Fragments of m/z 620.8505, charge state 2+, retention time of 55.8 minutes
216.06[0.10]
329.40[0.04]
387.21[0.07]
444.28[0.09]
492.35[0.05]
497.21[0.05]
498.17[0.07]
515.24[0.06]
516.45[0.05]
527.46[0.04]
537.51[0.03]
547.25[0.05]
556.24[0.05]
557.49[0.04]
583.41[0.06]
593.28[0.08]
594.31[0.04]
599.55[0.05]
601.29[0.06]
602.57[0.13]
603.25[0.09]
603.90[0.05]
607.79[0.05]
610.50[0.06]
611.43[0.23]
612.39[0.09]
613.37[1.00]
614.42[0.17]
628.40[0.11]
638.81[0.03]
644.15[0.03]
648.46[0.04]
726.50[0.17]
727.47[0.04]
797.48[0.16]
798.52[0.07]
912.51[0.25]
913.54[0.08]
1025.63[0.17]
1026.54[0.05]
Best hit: TNLDAIPEIVR (99%)
Formula: C54H93N15O18
Monoisotopic mass: 1239.6823 Da
Intensity explained: 64%
Residues whose order the peaks leave open: T1-N2, P7-E8, I9-R11
Assignments: b2 216.06; y3 387.21; b4 444.28; b5-H2O 497.21; b5 515.24; y5 613.37; y5 isotope 614.42; b6 628.40; y6 726.50; y6 isotope 727.47; y7 797.48; y7 isotope 798.52; y8 912.51; y8 isotope 913.54; y9 1025.63; y9 isotope 1026.54

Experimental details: Sample organism: Granulicella sp. Sample details: strain: WH15; genome: CP042596; material: cells (cytosolic protein extract); time: day 4 of growth; medium: PSYL5 medium. Protease for the digest: trypsin. Spectra from LTQ Orbitrap Velos, fragmentation method CID. Fragment m/z values are accurate only to about 0.5.